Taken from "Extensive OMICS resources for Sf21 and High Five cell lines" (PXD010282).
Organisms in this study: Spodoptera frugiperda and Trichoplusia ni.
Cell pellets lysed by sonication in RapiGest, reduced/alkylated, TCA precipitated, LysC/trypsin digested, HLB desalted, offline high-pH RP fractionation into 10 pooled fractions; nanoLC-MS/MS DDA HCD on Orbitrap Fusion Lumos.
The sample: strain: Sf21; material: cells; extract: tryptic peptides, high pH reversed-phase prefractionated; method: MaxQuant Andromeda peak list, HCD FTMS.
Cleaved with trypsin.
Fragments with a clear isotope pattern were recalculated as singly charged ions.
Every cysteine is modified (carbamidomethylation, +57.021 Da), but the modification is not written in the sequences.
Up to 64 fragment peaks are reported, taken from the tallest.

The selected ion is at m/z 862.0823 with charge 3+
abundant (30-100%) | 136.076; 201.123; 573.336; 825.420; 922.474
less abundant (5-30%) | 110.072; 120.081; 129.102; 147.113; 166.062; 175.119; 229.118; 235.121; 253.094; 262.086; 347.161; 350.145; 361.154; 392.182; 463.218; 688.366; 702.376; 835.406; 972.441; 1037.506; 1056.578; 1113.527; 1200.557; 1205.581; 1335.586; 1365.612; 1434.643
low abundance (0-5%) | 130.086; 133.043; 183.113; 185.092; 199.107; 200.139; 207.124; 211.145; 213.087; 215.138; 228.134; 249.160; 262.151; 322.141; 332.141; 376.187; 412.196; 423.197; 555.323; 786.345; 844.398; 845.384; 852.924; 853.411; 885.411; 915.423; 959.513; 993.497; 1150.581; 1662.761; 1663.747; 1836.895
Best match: DIYASPTHSSFEVLDPHDPTLSR
Certainty: very strong, 99%
Formula: C114H170N30O39 | Calculated mass: 2583.2241 Da | Intensity explained: 78% | Neutral mass: 2583.225 Da
Matched peaks: 110.072 -> immonium H, 120.081 -> immonium F, 136.076 -> immonium Y, 175.119 -> y1, 185.092 -> internal SP, 199.107 -> internal PT, 201.123 -> a2, 207.124 -> internal PH-CO, 213.087 -> internal DP, 215.138 -> internal TL, 229.118 -> b2, 235.121 -> internal PH, 253.094 -> internal HD, 262.151 -> y2, 322.141 -> internal YAS, 350.145 -> internal DPH, 376.187 -> internal FEV, 392.182 -> b3, 423.197 -> internal SPTH, 463.218 -> b4, 555.323 -> y5-H2O, 573.336 -> y5, 688.366 -> y6, 825.420 -> y7, 885.411 -> b8, 922.474 -> y8, 972.441 -> b9, 1037.506 -> y9, 1150.581 -> y10, 1335.586 -> b12, 1434.643 -> b13, 1662.761 -> b15, 1836.895 -> y16